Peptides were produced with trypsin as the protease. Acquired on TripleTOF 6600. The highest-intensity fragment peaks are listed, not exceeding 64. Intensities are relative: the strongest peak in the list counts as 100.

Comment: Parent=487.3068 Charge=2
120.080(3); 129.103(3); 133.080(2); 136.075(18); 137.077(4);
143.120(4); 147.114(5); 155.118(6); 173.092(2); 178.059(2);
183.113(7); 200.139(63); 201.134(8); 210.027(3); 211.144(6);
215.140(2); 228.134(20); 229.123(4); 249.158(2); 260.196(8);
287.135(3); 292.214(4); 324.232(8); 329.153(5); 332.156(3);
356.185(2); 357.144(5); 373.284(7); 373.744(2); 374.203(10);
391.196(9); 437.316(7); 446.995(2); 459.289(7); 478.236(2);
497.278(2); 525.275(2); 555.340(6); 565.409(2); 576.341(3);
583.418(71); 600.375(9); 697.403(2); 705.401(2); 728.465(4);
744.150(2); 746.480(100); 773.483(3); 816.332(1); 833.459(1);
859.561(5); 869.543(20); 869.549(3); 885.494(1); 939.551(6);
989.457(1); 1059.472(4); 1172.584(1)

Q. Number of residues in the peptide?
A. The peptide has 8 residues.

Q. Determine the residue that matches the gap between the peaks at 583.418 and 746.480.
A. Spacing 163.062 -> tyrosine (Y), residue mass 163.063.

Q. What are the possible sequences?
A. NLYPLIIK (prob. 99%)

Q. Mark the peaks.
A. 129.103 [y1-H2O] | 136.075 [Y immonium] | 137.077 [Y immonium M+1] | 147.114 [y1] | 200.139 [a2] | 211.144 [internal-PL] | 228.134 [b2] | 260.196 [y2] | 292.214 [y5++] | 373.284 [y3] | 373.744 [y6++] | 391.196 [b3] | 583.418 [y5] | 697.403 [b6-NH3] | 746.480 [y6] | 859.561 [y7]

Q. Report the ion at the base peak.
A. Peak at m/z 746.480, assigned y6: the last 6 residues (YPLIIK), charge 1+.

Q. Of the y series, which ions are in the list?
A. y1, y2, y3, y5, y6 and y7.